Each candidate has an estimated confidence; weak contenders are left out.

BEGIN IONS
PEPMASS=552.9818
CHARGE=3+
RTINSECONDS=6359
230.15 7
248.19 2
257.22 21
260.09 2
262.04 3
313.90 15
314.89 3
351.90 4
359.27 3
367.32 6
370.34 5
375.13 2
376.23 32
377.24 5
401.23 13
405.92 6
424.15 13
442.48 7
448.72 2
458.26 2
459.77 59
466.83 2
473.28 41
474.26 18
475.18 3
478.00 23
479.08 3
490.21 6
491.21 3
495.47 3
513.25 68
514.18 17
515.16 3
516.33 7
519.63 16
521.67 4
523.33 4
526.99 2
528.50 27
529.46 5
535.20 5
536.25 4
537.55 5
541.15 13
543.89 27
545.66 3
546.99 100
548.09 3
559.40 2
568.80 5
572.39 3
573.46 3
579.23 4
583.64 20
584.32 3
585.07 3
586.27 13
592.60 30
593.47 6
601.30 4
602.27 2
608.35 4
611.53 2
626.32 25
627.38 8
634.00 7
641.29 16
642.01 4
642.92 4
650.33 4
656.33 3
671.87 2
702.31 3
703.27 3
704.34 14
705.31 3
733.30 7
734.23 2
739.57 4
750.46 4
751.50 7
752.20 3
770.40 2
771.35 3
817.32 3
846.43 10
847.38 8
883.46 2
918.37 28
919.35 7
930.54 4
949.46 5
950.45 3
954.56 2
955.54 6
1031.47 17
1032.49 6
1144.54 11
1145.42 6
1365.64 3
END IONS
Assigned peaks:
mz,ion
376.23,y1
601.30,y3
528.50,y7++
846.43,b5
424.15,b5++
641.29,b9++
473.28,y2 or b2
592.60,y8++ or b8++
546.99,precursor-H2O+++
377.24,y1 13C
Best hit: (tmt)-WGEM(ox)PPLQPK(tmt)
Assignment confidence: 65%
Precursor neutral mass: 1655.924 Da

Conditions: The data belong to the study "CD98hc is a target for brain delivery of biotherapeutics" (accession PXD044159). The sample was obtained from Homo sapiens. Protease for the digest: trypsin. MS/MS on Orbitrap Fusion, fragmentation by CID. MS2 resolution: low (0.5 m/z tolerance).